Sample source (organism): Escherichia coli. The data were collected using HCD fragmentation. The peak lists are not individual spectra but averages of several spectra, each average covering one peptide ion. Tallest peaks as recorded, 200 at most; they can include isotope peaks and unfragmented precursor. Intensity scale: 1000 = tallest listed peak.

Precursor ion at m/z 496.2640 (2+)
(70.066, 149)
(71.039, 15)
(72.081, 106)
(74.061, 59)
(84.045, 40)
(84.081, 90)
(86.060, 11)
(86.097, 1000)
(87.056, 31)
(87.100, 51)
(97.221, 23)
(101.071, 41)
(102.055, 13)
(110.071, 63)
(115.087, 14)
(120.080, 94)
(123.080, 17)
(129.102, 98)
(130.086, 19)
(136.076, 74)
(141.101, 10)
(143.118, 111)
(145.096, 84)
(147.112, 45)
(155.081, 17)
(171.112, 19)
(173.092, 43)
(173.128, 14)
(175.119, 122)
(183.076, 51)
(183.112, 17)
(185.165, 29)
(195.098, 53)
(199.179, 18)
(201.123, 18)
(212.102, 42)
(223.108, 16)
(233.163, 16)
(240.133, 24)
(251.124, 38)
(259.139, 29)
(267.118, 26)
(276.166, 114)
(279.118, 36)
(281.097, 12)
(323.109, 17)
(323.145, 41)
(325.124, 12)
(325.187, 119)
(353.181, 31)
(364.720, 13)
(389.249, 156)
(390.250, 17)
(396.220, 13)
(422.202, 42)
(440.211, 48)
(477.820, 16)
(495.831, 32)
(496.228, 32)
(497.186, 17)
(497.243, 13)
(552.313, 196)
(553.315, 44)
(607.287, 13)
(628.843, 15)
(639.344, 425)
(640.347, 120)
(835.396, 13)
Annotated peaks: 175.119: y1; 276.166: y2; 389.249: y3; 552.313: y4; 639.344: y5; 183.076: b2; 353.181: b4; 440.211: b5; 259.139: y2-NH3; 396.220: y7-H2O^2+; 422.202: b5-H2O; 84.045: a1; 155.081: a2; 212.102: a3; 325.187: a4; 143.118: internal-GL-CO; 171.112: internal-GL; 173.128: internal-LS-CO; 183.112: internal-LS-H2O; 201.123: internal-LS; 74.061: imm(T); 86.097: imm(L/I); 136.076: imm(Y); 87.100: imm(L/I) isotope; 390.250: y3 isotope; 553.315: y4 isotope; 640.347: y5 isotope
First choice: Q(pyro)AGLSYITR, very high
Modifications: cyclisation to pyroglutamate on Q1 | Chemical formula: C44H70N12O14 | Theoretical neutral mass: 990.5134 Da | Protein's organism: Escherichia coli